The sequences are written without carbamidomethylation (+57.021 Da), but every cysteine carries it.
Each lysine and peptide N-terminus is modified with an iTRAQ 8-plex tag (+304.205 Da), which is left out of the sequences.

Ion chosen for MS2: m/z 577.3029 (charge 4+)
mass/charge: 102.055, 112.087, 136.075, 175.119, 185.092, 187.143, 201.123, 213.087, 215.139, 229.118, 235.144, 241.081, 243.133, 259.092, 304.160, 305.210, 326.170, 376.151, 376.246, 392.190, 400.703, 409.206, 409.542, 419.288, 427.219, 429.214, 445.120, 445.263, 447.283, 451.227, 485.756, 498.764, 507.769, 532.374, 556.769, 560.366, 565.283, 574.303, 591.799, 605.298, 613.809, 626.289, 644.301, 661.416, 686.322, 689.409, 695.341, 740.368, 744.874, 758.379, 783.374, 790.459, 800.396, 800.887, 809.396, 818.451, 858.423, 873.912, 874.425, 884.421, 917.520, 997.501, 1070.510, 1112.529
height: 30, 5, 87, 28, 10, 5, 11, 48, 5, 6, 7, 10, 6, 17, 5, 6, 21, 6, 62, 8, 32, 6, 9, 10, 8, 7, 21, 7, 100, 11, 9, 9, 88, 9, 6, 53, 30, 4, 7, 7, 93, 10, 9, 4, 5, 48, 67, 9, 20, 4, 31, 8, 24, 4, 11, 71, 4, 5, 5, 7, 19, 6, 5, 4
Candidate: AALEEVYPDLTPEENRR
Estimated probability: 99%
Mods: only the fixed ones; Molecular formula: C93[13C]7H160N27[15N]O34; Monoisotopic mass: 2305.1857 Da; Explained intensity: 93%; Bond coverage: 14 of 16; Precursor neutral mass: 2305.182 Da; Order not shown by the fragments: P12-E13, N15-R16
Peak identities:
* 102.055 = imm. E
* 112.087 = imm. R-NH3
* 136.075 = imm. Y
* 175.119 = y1
* 185.092 = int. PD-CO
* 187.143 = int. LT-CO
* 201.123 = int. EV-CO
* 213.087 = int. PD
* 215.139 = int. LT
* 229.118 = int. EV
* 241.081 = int. EE-H2O
* 243.133 = int. LE
* 259.092 = int. EE
* 305.210 = whole tag
* 326.170 = int. PDL
* 376.151 = int. YPD
* 376.246 = b1
* 392.190 = y6-NH3++
* 400.703 = y6++
* 409.542 = y10+++
* 419.288 = a2
* 427.219 = int. PDLT
* 445.263 = y3
* 447.283 = b2
* 451.227 = y7++
* 498.764 = y8-H2O++
* 507.769 = y8++
* 532.374 = a3
* 556.769 = y9-NH3++
* 560.366 = b3
* 565.283 = y9++
* 574.303 = y4
* 605.298 = y10-NH3++
* 613.809 = y10++
* 626.289 = int. PEENR
* 661.416 = a4
* 686.322 = y5-NH3
* 689.409 = b4
* 695.341 = y11++
* 744.874 = y12++
* 783.374 = y6-NH3
* 790.459 = a5
* 800.396 = y6
* 800.887 = y13-NH3++
* 809.396 = y13++
* 818.451 = b5
* 873.912 = y14++
* 874.425 = y14++ 13C
* 884.421 = y7-NH3
* 917.520 = b6
* 997.501 = y8-NH3
* 1112.529 = y9-NH3

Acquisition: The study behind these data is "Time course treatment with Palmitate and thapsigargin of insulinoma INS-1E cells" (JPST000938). Sample source (organism): Rattus rattus. The sample: material: INS-1E insulinoma cells; strain: INS-1E. Digestion: trypsin. The spectra come from LTQ Orbitrap Velos, and fragmentation was by HCD.